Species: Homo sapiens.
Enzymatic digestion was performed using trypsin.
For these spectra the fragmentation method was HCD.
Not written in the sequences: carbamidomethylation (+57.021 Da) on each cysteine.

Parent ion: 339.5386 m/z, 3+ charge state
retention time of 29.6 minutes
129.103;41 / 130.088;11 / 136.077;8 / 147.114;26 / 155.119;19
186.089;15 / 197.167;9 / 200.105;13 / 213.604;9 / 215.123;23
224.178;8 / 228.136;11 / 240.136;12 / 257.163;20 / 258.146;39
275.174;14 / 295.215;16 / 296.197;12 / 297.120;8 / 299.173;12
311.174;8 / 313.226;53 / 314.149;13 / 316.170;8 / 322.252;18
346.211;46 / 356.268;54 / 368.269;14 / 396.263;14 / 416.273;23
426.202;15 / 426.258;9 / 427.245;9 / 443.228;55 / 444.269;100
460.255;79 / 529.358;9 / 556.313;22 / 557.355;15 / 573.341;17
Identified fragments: 147.11 (y1 +K) | 275.17 (y2 +Q) | 346.21 (y3 +A) | 460.26 (y4 +N) | 573.34 (y5 +L) | 313.23 (b3 +KLA) | 444.27 (b4 +M) | 557.36 (b5 +L) | 129.10 (y1-18) | 130.09 (y1-17) | 257.16 (y2-18) | 258.15 (y2-17) | 443.23 (y4-17) | 556.31 (y5-17) | 224.18 (b2-18) | 295.22 (b3-18) | 296.20 (b3-17) | 426.26 (b4-18) | 427.25 (b4-17) | 416.27 (a4) | 529.36 (a5) | 186.09 (NA internal) | 200.11 (AQ internal) | 228.14 (LN internal) | 299.17 (LNA internal) | 314.15 (NAQ internal) | 316.17 (LAM internal)
Putative IDs:
1) KLAMLNAQK, almost certain, 99%
PTMs: none; Molecular formula: C44H81N13O12S; Intensity explained: 77%; From protein: Spermatogenesis-associated protein 13 (SPATA13, Q96N96); Position in protein: 579-587; Protein's organism: Homo sapiens